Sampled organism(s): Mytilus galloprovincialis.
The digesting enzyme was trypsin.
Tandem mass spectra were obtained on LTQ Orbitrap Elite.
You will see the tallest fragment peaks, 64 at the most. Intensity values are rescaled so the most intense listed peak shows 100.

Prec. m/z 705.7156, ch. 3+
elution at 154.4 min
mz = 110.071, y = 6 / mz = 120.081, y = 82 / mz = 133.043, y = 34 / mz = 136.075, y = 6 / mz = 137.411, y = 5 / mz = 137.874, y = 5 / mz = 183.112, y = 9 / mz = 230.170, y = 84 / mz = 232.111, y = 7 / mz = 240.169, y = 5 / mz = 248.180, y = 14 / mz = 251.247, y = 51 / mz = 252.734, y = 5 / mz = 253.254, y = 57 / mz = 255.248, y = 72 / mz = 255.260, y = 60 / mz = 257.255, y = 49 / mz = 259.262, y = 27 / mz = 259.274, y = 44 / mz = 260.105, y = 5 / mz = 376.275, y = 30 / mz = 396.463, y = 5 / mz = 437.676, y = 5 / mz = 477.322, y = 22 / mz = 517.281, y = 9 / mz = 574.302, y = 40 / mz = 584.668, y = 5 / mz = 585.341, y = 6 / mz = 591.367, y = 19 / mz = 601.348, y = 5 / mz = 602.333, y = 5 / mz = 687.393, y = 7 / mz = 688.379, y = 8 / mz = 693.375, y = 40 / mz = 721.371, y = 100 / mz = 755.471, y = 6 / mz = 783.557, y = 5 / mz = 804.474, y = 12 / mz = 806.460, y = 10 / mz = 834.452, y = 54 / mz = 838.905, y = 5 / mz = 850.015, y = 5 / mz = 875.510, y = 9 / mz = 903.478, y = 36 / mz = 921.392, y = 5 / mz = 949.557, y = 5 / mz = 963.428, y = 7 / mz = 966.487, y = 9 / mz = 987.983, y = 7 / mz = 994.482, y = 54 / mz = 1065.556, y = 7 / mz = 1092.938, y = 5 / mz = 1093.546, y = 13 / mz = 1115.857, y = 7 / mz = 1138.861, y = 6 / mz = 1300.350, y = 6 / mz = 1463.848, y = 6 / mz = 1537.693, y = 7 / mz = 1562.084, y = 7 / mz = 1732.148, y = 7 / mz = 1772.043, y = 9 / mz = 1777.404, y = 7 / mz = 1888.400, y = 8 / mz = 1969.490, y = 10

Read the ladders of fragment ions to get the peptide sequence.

Precursor m/z = 705.7156, charge = 3+, neutral mass = 2114.125 Da.

y series, C-terminal end first, starting from the mass of water plus a proton (19.018):
y1 376.275: +357.257 = K(+229.16)
y2 477.322: +101.047 = T
y3 591.367: +114.045 = N
y5 804.474: +213.107 = perhaps G + R, or N + V (order unknown)
y6 875.510: +71.036 = A
Interval from the last y ion to the full peptide (MH+): 1239.62 = residues left unassigned

b ladder, starting at 1.007 for a proton, read from the N-terminus:
b 517.281: +516.274 = perhaps T + W, after taking off the terminal +229.16 (order unknown)
b 574.302: +57.021 = G
b 721.371: +147.069 = F
b 834.452: +113.081 = L/I
b 994.482: +160.030 = C(+57.02)
b 1093.546: +99.064 = V

The complement of y 875.510 lies 147.08 from b 1093.546: F

What the steps support is {516.274}GFLC(+57.02)VFA{213.107}NTK(+229.16); they leave the rest open. L is written for L/I.

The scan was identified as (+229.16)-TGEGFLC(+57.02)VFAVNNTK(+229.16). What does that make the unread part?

(+229.16)-TGE weighs 516.275, for the gap of 516.274.
VN weighs 213.111, for the gap of 213.107.
The whole peptide comes to 2114.124 Da, against 2114.125 measured.

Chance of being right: 99%
Assigned peaks: 120.081 is immonium F; 133.043 is immonium C(cam); 230.170 is cleaved tag; 376.275 is y1; 477.322 is y2; 517.281 is b3; 574.302 is b4; 591.367 is y3; 687.393 is y4-H2O; 688.379 is y4-NH3; 693.375 is a5; 721.371 is b5; 804.474 is y5; 806.460 is a6; 834.452 is b6; 875.510 is y6; 966.487 is a7; 994.482 is b7; 1065.556 is a8; 1093.546 is b8